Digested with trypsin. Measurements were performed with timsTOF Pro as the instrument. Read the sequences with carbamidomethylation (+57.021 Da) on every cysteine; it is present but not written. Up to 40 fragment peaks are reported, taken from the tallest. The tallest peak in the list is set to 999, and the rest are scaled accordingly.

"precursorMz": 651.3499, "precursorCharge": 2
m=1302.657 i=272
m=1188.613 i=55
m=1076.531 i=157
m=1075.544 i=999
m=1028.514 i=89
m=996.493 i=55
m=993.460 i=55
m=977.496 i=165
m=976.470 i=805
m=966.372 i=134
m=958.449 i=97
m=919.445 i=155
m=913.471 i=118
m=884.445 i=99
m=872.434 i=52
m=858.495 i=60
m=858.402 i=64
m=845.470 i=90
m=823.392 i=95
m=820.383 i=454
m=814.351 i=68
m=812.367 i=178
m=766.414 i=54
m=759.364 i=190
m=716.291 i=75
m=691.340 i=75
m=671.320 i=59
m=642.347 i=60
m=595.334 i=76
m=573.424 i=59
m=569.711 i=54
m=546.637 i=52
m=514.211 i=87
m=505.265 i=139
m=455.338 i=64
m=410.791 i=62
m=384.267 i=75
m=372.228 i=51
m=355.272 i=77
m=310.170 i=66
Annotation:
y5	505.265
y6 +W	691.340
y7 +E	820.383
y8 +V	919.445
y9 +G	976.470
y10 +V	1075.544
y11 +L	1188.613
y4-H2O	372.228
y9-H2O	958.449
parent-H2O^2	642.347
Top hit: LLVGVEWDATAK
Confidence in the match: near certain, 99%
Other candidates: none in contention
Elemental formula: C60H96N14O18 | Calculated mass: 1300.7027 Da | Precursor mass error: -13.4 ppm | Backbone bonds with an ion: 7 of 11 | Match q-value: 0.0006